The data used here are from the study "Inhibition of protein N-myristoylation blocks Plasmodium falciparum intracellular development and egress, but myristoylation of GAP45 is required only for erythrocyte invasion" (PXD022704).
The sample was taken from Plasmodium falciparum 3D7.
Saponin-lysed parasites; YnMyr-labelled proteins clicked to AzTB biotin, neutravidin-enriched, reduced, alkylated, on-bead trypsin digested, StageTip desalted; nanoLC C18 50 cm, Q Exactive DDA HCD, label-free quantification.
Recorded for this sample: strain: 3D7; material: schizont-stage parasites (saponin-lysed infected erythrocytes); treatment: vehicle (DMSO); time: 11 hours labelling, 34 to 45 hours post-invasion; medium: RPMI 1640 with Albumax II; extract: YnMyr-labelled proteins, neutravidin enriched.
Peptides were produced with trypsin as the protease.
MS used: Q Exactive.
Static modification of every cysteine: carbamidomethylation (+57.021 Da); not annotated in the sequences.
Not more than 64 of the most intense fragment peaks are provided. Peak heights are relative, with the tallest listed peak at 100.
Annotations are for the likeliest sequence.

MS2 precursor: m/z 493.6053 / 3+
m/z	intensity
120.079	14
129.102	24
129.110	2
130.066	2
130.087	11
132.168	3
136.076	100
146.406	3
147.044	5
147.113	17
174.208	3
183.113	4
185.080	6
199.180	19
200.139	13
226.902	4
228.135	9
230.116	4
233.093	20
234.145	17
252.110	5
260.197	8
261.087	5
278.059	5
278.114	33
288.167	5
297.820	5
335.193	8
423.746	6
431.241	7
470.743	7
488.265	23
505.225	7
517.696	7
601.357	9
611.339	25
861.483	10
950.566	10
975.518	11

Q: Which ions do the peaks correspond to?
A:
129.102,y1-H2O
130.087,y1-NH3
136.076,immonium Y
147.113,y1
200.139,internal NI-CO
228.135,internal NI
234.145,y2
252.110,internal NH
261.087,b2-NH3
278.114,b2
335.193,y3
431.241,y7++
488.265,y8++
601.357,y10++
611.339,y5
861.483,y7
975.518,y8

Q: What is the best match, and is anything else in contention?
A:
1) YNIINHIYLTSK, confident

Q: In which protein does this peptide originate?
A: Acyl-CoA synthetase (PF3D7_0215300, O96232), residues 696 to 707; it is shared, with other genes numbering 1.

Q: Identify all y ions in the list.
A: y1, y2, y3, y5, y7, y8 and y10.